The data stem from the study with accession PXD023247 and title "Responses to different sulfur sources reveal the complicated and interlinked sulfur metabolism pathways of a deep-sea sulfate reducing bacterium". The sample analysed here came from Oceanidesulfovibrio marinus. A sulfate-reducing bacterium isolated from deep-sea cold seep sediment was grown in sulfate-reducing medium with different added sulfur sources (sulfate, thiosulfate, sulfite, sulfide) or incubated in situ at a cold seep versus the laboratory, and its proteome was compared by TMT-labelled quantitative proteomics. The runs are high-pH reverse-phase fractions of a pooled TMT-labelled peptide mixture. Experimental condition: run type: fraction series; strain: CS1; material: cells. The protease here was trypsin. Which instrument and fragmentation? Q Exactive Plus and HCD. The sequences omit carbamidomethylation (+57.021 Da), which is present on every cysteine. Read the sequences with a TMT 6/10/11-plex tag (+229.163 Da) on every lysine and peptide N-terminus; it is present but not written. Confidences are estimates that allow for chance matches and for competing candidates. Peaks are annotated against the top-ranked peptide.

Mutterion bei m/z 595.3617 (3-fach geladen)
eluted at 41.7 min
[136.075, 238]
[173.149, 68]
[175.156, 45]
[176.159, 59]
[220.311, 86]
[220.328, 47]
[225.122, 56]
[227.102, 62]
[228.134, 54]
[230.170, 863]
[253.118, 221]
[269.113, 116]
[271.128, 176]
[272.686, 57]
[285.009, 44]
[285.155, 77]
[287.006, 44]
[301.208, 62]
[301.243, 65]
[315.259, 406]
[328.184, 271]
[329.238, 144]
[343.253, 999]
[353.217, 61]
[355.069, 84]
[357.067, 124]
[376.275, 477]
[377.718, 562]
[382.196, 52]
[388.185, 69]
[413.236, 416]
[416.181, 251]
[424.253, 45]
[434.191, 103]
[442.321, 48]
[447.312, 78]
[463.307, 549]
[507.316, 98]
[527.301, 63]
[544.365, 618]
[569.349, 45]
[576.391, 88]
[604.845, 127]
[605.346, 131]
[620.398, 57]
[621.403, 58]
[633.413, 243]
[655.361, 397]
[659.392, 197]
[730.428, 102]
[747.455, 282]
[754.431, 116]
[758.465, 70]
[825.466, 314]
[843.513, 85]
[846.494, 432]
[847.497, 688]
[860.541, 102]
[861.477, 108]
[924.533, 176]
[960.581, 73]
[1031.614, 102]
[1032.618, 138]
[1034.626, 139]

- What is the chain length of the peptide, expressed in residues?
  13 amino acid residues.

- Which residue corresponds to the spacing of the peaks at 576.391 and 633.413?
  Delta = 57.022; match: glycine (G) (residue mass 57.021).

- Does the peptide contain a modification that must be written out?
  No reportable modification.

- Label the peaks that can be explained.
    376.28 y1 +K
  463.31 y2 +S
  576.39 y3 +L
  633.41 y4 +G
  747.46 y5 +N
  860.54 y6 +L
  301.21 b1 +A
  527.30 b3 +PE
  655.36 b4 +Q
  754.43 b5 +V
  825.47 b6 +A
  924.53 b7 +V
  730.43 y5-NH3
  843.51 y6-NH3
  507.32 y8-NH3^2
  285.16 internal-LNG
  230.17 whole tag

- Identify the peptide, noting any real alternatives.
    APEQVAVLNGLSK (confidence 99%)